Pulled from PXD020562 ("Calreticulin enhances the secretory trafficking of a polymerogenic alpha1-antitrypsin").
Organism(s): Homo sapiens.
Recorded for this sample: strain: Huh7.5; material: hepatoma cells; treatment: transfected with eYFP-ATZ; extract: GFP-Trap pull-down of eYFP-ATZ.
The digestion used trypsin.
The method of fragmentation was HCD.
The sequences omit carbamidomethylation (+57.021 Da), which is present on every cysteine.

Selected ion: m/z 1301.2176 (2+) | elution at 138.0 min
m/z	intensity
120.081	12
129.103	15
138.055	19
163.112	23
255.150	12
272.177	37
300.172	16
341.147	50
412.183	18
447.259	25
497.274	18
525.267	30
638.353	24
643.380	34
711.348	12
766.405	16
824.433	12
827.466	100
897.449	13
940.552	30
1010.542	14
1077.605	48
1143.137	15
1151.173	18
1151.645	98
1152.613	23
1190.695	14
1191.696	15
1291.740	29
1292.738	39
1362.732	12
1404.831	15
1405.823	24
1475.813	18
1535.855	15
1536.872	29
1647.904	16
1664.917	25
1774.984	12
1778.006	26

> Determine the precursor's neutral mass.
With 1.00728 as the proton mass, (m/z − 1.00728) × 2 = 2600.421 Da.

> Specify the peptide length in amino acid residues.
Length: 24 residues.

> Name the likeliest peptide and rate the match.
* WLPAGDALLQ[Deamidated]MITIHLPSPVTAQK: 0.85
* none of these: 0.15

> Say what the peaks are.
827.47 [y8] | 1151.65 [y22^2] | 341.15 [int. PAGD] | 1077.61 [y10] | 1292.74 [y12 isotope] | 272.18 [a2] | 643.38 [y6] | 525.27 [int. PAGDAL] | 940.55 [y9] | 1291.74 [y12] | 1778.01 [y16] | 447.26 [y4] | 1664.92 [y15] | 1405.82 [y13 isotope] | 412.18 [int. PAGDA] | 497.27 [int. PVTAQ] | 300.17 [b2] | 1647.90 [y15-NH3] | 1404.83 [y13] | 1191.70 [y11 isotope] | 129.10 [y1-H2O] | 1535.86 [y14] | 1190.70 [y11] | 824.43 [b8] | 711.35 [b7] | 1774.98 [b16]

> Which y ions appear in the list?
y4, y6, y8, y9, y10, y11, y12, y13, y14, y15, y16 and y22.

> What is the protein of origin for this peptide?
Elongation factor 2 (EEF2, P13639), residues 343 to 366.

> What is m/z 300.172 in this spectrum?
Peak m/z 300.172 -> b2: the first 2 residues (WL), charge 1+.

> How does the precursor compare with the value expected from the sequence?
The error is +6.5 ppm relative to the theoretical m/z of 1301.2091.